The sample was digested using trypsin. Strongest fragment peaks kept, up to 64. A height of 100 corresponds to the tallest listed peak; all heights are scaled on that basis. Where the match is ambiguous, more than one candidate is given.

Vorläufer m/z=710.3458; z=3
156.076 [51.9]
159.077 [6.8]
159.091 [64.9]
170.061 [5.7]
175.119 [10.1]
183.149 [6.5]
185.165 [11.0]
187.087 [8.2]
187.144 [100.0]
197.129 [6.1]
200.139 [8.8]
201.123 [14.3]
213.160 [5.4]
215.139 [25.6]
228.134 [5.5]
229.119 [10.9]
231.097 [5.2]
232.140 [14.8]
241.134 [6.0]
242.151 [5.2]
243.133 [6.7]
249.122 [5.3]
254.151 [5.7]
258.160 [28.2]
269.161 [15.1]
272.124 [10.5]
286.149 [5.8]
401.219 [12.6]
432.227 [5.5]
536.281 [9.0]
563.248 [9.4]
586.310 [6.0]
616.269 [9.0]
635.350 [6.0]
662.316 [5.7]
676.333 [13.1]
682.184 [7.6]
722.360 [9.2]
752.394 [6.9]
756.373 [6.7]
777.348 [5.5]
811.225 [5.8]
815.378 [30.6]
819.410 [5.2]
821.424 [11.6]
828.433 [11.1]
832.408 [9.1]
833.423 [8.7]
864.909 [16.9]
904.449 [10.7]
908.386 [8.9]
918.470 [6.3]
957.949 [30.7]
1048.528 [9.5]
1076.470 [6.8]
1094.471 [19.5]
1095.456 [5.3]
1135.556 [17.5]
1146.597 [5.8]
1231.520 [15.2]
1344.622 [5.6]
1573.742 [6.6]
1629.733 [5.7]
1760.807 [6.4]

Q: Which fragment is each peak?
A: 156.076 -> y1 +H; 269.161 -> y2 +L; 432.227 -> y3 +Y; 662.316 -> y5 +ET; 777.348 -> y6 +D; 908.386 -> y7 +M; 1094.471 -> y8 +W; 1231.520 -> y9 +H; 616.269 -> y9++; 1344.622 -> y10 +L; 1629.733 -> y13 +GDL; 815.378 -> y13++; 864.909 -> y14++ +V; 957.949 -> y15++ +W; 215.139 -> b2 +TL; 401.219 -> b3 +W; 1076.470 -> y8-H2O; 197.129 -> b2-H2O; 187.144 -> a2; 201.123 -> DL-CO internal; 229.119 -> DL internal; 231.097 -> ET internal; 272.124 -> VGD internal; 159.091 -> Imm-W

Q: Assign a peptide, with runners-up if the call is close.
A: TLWVGDLLHWMDETYLH (prob. 0.99)

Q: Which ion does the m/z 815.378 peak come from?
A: The m/z 815.378 peak is y13++, meaning the last 13 residues (GDLLHWMDETYLH), charge 2+.

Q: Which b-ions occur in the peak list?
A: b2 and b3.